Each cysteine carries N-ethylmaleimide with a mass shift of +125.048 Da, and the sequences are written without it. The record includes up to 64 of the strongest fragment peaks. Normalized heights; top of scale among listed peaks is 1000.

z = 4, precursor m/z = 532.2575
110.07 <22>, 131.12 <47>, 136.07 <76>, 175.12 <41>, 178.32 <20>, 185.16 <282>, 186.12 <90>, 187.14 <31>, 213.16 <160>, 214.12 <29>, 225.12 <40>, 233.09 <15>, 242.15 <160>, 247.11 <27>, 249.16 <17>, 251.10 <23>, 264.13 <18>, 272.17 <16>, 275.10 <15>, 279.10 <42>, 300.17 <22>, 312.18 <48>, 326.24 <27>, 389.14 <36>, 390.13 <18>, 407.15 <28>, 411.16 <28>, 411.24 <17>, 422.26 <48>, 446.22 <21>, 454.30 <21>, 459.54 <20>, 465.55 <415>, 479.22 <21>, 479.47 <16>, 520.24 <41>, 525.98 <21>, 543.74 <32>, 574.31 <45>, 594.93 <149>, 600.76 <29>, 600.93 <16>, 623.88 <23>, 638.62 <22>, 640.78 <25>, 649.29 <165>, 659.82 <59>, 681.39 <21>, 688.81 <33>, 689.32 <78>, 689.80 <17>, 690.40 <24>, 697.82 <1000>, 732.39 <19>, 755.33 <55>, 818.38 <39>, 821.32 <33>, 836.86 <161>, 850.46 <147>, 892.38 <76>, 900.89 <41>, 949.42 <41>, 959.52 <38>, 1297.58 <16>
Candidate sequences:
1. LVIQYDPPNHMEDYVHR, 99%
Theoretical neutral mass: 2125.0051 Da; Error: -2.0 ppm; Explained intensity: 74%; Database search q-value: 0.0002; Neutral mass: 2125.001 Da
Peak annotations:
175.12,y1
312.18,y2
411.24,y3
574.31,y4
818.38,y6
949.42,y7
543.74,y8++
600.76,y9++
1297.58,y10
649.29,y10++
697.82,y11++
465.55,y11+++
755.33,y12++
836.86,y13++
900.89,y14++
600.93,y14+++
638.62,y15+++
479.22,y15++++
213.16,b2
326.24,b3
454.30,b4
732.39,b6
640.78,y10-NH3++
688.81,y11-H2O++
892.38,y14-NH3++
185.16,a2
242.15,internal IQ
251.10,internal YD-CO
279.10,internal YD
407.15,internal QYD
446.22,internal PPNH
520.24,internal IQYD
110.07,imm(H)
136.07,imm(Y)
479.47,y15++++ isotope

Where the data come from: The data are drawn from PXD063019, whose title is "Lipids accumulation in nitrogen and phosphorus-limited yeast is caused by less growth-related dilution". Organisms in this study: Yarrowia lipolytica and Rhodotorula toruloides. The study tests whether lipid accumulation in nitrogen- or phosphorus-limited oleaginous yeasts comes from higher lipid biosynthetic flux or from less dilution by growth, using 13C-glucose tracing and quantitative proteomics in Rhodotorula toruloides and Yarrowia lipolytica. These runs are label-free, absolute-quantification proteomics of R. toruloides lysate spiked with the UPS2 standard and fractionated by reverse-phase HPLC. Sample details: strain: IFO0880; material: cells; method: label-free data-dependent acquisition, Orbitrap Fusion Lumos. Enzyme: trypsin. Fragmentation was done with HCD.